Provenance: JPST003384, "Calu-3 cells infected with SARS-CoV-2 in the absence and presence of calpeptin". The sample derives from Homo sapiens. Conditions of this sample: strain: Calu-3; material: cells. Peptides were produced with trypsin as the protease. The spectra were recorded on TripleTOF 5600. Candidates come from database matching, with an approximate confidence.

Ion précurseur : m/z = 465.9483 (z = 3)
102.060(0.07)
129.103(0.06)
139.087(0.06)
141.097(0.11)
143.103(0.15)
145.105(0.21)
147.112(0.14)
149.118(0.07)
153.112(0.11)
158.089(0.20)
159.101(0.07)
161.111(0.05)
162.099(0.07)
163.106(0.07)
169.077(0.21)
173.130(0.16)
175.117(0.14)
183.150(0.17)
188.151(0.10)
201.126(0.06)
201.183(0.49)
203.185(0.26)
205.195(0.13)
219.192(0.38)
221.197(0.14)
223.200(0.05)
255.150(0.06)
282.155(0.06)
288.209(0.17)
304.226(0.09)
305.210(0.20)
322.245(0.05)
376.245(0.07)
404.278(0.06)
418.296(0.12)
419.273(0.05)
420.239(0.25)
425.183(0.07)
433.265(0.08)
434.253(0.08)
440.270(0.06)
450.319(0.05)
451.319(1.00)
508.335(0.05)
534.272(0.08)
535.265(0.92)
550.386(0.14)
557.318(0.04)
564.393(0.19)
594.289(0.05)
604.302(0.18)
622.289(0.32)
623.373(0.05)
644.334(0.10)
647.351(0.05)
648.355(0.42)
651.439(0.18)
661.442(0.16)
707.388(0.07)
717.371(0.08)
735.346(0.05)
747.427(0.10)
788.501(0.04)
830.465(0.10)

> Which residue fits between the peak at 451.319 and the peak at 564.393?
The spacing comes out at 113.074. That corresponds to leucine or isoleucine (L/I), residue mass 113.084.

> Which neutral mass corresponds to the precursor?
The m/z less the proton mass (1.00728), all multiplied by 3, is 1394.823 Da.

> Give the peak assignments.
cleaved tag	305.21
b1	420.24
y1	451.32
b2	535.27
y2	564.39
a3	594.29
b3	622.29
y3	661.44
b4-H2O	717.37

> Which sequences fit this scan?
{"(itraq8)-DDSLPIK(itraq8)": "fairly high"}

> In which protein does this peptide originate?
CD2-associated protein (CD2AP, Q9Y5K6), residues 65 to 71.